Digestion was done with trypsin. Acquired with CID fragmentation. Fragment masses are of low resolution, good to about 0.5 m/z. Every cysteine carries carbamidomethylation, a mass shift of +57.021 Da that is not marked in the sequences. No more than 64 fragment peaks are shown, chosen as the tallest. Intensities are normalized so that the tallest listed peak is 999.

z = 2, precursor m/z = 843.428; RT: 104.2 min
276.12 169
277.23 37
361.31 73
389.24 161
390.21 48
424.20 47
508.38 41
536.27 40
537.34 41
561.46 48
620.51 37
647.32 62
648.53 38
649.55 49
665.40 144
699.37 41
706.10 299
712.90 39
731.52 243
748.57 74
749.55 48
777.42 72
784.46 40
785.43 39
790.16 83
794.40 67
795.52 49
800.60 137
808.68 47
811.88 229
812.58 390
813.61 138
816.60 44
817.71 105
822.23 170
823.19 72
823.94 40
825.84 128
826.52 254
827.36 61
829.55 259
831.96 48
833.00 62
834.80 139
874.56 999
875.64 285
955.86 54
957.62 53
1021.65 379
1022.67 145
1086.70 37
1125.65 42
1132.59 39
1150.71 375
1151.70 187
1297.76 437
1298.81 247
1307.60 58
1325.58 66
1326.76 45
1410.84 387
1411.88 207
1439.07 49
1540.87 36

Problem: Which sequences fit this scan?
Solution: FQLFEM[Oxidation]PSETVLTK, 99%

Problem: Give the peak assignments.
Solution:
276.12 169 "b2"
277.23 37 "?"
361.31 73 "?"
389.24 161 "b3"
390.21 48 "b3 iso1"
424.20 47 "?"
508.38 41 "a4"
536.27 40 "b4"
537.34 41 "?"
561.46 48 "y5"
620.51 37 "?"
647.32 62 "b5-H2O"
648.53 38 "?"
649.55 49 "y11^2"
665.40 144 "b5"
699.37 41 "?"
706.10 299 "y12^2"
712.90 39 "?"
731.52 243 "?"
748.57 74 "?"
749.55 48 "?"
777.42 72 "y7"
784.46 40 "a6"
785.43 39 "?"
790.16 83 "?"
794.40 67 "b6-H2O"
795.52 49 "?"
800.60 137 "?"
808.68 47 "?"
811.88 229 "?"
812.58 390 "b6"
813.61 138 "b6 iso1"
816.60 44 "?"
817.71 105 "?"
822.23 170 "?"
823.19 72 "?"
823.94 40 "?"
825.84 128 "?"
826.52 254 "?"
827.36 61 "?"
829.55 259 "?"
831.96 48 "?"
833.00 62 "?"
834.80 139 "prec-H2O^2"
874.56 999 "y8"
875.64 285 "y8 iso1"
955.86 54 "?"
957.62 53 "?"
1021.65 379 "y9"
1022.67 145 "y9 iso1"
1086.70 37 "?"
1125.65 42 "b9"
1132.59 39 "y10-H2O"
1150.71 375 "y10"
1151.70 187 "y10 iso1"
1297.76 437 "y11"
1298.81 247 "y11 iso1"
1307.60 58 "b11-H2O"
1325.58 66 "b11"
1326.76 45 "b11 iso1"
1410.84 387 "y12"
1411.88 207 "y12 iso1"
1439.07 49 "?"
1540.87 36 "?"